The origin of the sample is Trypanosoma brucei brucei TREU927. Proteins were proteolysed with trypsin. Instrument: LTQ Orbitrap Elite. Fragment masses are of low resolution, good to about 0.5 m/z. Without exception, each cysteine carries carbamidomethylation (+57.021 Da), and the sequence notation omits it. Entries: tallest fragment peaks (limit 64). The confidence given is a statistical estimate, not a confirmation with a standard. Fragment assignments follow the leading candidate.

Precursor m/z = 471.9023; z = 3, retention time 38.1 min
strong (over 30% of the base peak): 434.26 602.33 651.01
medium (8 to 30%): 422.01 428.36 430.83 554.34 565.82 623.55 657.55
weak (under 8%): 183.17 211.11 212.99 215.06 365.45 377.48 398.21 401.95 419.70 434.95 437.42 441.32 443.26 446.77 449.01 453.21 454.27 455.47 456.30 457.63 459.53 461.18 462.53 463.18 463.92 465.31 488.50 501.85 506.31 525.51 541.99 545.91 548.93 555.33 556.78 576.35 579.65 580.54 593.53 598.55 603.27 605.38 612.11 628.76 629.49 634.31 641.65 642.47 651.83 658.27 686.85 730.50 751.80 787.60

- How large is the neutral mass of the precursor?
  1412.685 Da, found by subtracting 1.00728 from the m/z and multiplying the difference by 3.

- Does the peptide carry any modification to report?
  Nope.

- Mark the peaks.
  576.35: y4
430.83: y6++ +FH
545.91: y8++ +DD
602.33: y9++ +L
651.01: y10++ +P
434.26: y10+++
211.11: b2 +LP
554.34: b5 +LDD
428.36: y10-H2O+++
183.17: a2
422.01: y6-H2O++ or y6-NH3++
555.33: b5 M+1

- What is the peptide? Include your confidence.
  LPLDDFHSWQR (prob. 0.99)

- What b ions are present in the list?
  b2 and b5.

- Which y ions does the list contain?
  y4, y6, y8, y9 and y10.

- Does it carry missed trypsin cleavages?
  No missed sites.